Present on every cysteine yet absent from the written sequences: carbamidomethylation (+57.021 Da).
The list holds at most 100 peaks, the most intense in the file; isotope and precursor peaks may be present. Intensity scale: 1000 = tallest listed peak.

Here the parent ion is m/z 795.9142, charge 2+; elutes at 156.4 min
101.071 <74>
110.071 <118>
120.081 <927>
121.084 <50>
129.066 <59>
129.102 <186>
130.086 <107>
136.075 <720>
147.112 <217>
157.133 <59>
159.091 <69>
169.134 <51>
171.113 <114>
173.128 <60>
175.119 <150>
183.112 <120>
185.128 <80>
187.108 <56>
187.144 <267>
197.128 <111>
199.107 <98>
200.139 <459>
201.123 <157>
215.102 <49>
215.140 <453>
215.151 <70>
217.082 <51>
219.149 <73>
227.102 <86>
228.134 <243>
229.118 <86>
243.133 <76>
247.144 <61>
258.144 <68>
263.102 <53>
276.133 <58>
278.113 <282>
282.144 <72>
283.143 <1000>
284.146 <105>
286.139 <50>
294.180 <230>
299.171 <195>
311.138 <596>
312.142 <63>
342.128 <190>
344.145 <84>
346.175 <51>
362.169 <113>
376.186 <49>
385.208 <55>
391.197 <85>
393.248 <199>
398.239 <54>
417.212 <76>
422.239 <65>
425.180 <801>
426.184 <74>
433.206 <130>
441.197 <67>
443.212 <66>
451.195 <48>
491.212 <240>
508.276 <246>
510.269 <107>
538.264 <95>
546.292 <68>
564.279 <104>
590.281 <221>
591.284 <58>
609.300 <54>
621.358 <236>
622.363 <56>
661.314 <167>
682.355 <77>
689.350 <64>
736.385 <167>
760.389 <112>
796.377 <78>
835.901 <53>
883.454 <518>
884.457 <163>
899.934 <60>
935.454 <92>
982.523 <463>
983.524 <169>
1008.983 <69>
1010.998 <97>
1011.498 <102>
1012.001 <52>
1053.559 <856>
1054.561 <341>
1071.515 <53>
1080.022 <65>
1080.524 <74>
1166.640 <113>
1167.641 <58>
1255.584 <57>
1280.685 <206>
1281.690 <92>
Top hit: FYNVAIFDIDVFK (0.99)
Mods: none
Chemical formula: C79H111N15O20
Mass error: +0.5 ppm
Share of listed intensity explained: 54%
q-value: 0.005
Measured neutral mass: 1589.814 Da
Annotated peaks: 120.08 (immonium F), 121.08 (immonium F+i), 129.10 (y1-H2O), 130.09 (y1-NH3), 136.08 (immonium Y), 147.11 (y1), 157.13 (int(AI-CO)), 171.11 (int(VA)), 185.13 (int(AI)), 187.11 (int(DV-CO)), 201.12 (int(DI-CO)), 215.10 (int(DV)), 219.15 (int(VF-CO)), 229.12 (int(DI)), 247.14 (int(VF)), 263.10 (int(FD)), 278.11 (int(YN)), 283.14 (a2), 284.15 (a2+i), 294.18 (y2), 311.14 (b2), 312.14 (b2+i), 344.15 (int(DID)), 362.17 (int(DVF)), 376.19 (int(IFD)), 393.25 (y3), 398.24 (int(NVAI)), 425.18 (b3), 426.18 (b3+i), 443.21 (int(DIDV)), 491.21 (int(FDID)), 508.28 (y4), 621.36 (y5), 622.36 (y5+i), 736.39 (y6), 883.45 (y7), 884.46 (y7+i), 1166.64 (y10), 1167.64 (y10+i), 1280.69 (y11), 1281.69 (y11+i)

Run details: Conditions of this sample: organism: microbial mat metagenome (Epsilon- and Gammaproteobacteria); material: filamentous microbial biofilm; setting: shallow-water marine gas vent, about 3 m depth; extract: total protein, Laemmli buffer and urea, in-gel trypsin digest; method: label-free nanoLC-MS/MS, C18, Q Exactive HF, data-dependent acquisition. The digesting enzyme was trypsin.